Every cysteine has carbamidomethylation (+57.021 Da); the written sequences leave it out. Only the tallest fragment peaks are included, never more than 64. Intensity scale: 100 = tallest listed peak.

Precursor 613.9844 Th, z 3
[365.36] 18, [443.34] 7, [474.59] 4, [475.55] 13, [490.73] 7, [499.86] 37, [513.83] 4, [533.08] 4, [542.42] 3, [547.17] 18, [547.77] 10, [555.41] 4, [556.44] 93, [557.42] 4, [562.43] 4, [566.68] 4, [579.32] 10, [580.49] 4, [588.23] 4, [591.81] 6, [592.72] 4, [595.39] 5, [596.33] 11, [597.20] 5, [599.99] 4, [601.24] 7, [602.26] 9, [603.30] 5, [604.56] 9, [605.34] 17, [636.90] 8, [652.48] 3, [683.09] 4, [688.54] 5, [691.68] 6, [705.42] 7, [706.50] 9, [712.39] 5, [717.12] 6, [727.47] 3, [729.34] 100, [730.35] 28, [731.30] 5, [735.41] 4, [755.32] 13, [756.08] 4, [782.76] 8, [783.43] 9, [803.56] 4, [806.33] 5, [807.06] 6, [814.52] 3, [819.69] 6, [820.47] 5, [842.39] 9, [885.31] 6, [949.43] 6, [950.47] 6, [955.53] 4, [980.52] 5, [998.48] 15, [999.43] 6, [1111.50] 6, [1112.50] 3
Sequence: EQESQLVALIPVQDDR (firm)
Modified residues: none; Chemical formula: C78H130N22O29; Calculated monoisotopic mass: 1838.9374 Da; Error: -3.3 ppm; Explained intensity: 55%
Annotation: 533.08 (y4) | 729.34 (y6) | 365.36 (y6 2+) | 842.39 (y7) | 955.53 (y8) | 513.83 (y9 2+) | 727.47 (y13 2+) | 602.26 (b5) | 814.52 (b7) | 885.31 (b8) | 998.48 (b9) | 499.86 (b9 2+) | 1111.50 (b10) | 556.44 (b10 2+) | 547.77 (b10-H2O 2+ or b10-NH3 2+) | 603.30 (b5 iso1) | 730.35 (y6 iso1) | 999.43 (b9 iso1) | 1112.50 (b10 iso1)

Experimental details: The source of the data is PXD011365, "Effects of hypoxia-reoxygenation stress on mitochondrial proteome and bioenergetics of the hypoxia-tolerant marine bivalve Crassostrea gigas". Sample source (organism): Magallana gigas. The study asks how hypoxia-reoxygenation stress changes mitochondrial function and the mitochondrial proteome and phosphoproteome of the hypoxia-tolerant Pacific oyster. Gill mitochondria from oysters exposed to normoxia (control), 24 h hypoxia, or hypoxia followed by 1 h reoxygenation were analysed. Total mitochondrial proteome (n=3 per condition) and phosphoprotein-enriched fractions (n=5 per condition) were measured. Experimental condition: material: gill mitochondria; extract: phosphoprotein-enriched mitochondrial proteins. The protease here was trypsin. Low-resolution MS/MS; allow 0.5 m/z on fragment masses.